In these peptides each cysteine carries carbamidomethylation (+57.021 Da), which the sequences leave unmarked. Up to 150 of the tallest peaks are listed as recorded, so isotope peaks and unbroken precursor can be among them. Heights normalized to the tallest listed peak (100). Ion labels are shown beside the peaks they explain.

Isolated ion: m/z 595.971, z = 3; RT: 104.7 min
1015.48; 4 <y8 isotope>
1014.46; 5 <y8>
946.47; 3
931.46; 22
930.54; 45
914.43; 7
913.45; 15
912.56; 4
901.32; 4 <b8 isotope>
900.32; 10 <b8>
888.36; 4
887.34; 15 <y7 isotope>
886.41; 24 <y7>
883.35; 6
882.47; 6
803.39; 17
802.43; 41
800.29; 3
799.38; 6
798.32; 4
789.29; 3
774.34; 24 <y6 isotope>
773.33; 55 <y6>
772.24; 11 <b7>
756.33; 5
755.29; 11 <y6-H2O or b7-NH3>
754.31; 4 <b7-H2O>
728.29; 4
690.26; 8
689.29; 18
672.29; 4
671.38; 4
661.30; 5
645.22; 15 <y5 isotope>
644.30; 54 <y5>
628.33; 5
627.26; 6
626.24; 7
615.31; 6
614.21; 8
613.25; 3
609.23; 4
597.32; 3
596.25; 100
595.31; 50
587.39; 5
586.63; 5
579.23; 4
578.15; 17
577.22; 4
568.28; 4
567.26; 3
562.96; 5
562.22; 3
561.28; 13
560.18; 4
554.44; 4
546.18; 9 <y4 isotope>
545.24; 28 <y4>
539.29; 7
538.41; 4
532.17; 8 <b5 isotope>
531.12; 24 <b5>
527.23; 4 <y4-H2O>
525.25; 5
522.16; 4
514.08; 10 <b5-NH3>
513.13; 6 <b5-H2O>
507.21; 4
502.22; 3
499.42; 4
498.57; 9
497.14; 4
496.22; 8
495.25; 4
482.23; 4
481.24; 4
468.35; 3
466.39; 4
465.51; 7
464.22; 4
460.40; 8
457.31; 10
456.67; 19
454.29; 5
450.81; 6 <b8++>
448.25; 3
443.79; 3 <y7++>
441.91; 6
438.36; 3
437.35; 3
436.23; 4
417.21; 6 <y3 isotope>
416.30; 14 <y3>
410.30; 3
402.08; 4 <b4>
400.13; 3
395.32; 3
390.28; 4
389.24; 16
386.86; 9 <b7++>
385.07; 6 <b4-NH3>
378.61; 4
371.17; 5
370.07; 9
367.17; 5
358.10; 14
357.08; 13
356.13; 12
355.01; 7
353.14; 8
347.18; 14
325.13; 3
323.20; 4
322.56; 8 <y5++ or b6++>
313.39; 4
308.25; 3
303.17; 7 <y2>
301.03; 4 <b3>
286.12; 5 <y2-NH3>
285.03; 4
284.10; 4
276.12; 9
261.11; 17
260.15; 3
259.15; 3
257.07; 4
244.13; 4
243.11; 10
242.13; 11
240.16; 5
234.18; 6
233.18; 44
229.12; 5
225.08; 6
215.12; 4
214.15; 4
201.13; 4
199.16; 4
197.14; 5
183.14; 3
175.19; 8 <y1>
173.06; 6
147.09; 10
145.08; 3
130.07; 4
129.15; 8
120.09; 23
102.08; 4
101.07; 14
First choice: QGDTELQQLEVELQR - high, 99%
PTMs: none
Monoisotopic mass: 1784.8905 Da
Share of listed intensity explained: 29%
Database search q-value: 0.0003
Protein match: Kinetochore protein Spc24 (Spc24, Q9D083)
Residues: 75-89
Neutral mass: 1784.891 Da

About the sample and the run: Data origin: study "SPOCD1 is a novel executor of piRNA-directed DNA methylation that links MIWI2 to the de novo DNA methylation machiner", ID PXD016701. The material is from Mus musculus. The study asks how the piRNA-guided protein MIWI2 directs de novo DNA methylation of young transposable elements in male foetal germ cells. Anti-HA affinity purifications from foetal testes of mice carrying HA-tagged SPOCD1 were compared with the same purification from wild-type testes to find SPOCD1-associated proteins, with lysates treated with benzonase. Sample details: material: foetal testis; time: embryonic day 16.5; genotype: Spocd1 HA-tagged (Spocd1HA/+); treatment: benzonase; extract: anti-HA immunoprecipitation. Protein cleavage by trypsin. Acquisition details: instrument Orbitrap Fusion Lumos, fragmentation HCD. The fragment scans are low resolution (about ±0.5 m/z).